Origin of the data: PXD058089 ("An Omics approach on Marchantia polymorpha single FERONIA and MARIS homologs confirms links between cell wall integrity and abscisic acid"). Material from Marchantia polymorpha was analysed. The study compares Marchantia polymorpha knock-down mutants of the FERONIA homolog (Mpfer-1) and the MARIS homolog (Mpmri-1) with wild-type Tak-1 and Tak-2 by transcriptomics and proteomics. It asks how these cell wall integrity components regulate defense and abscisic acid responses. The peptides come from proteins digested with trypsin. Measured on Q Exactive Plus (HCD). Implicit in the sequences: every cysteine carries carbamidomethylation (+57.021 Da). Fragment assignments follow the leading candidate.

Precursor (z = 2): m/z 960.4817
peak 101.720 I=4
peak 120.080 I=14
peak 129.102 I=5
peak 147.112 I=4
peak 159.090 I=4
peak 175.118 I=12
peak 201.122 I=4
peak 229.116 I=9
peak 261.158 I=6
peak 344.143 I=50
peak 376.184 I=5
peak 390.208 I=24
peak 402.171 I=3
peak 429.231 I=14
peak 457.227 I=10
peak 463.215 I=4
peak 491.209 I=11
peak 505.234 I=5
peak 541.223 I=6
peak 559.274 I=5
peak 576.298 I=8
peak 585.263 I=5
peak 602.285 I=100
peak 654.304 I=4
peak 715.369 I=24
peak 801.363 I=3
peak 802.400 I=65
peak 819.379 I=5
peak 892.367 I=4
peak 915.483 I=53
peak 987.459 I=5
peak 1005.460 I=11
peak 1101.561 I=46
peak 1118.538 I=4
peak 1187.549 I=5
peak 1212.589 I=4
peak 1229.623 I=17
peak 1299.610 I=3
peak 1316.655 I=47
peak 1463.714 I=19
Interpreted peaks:
m/z 120.080: Imm-F
m/z 159.090: Imm-W
m/z 175.118: y1
m/z 201.122: a2
m/z 229.116: b2
m/z 261.158: internal LF
m/z 344.143: b3
m/z 376.184: internal DLF
m/z 390.208: y3
m/z 429.231: a4
m/z 457.227: b4
m/z 463.215: internal DLFS
m/z 491.209: internal DDLF
m/z 505.234: y4
m/z 585.263: y5-NH3
m/z 602.285: y5
m/z 715.369: y6
m/z 802.400: y7
m/z 819.379: b7
m/z 915.483: y8
m/z 987.459: b8-H2O
m/z 1005.460: b8
m/z 1101.561: y9
m/z 1118.538: b9
m/z 1212.589: y10-NH3
m/z 1229.623: y10
m/z 1316.655: y11
m/z 1463.714: y12
What it could be:
1. LDDLFSQWLSLPDSQR 99%
PTMs: none | Formula: C86H130N22O28 | Calculated mass: 1918.9425 Da | Mass error: +3.3 ppm | Matched intensity: 91% | Cleavages seen: 13 of 15 | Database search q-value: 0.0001 | Neutral mass: 1918.949 Da | Residues the ladder does not order: L1-D2, S14-Q15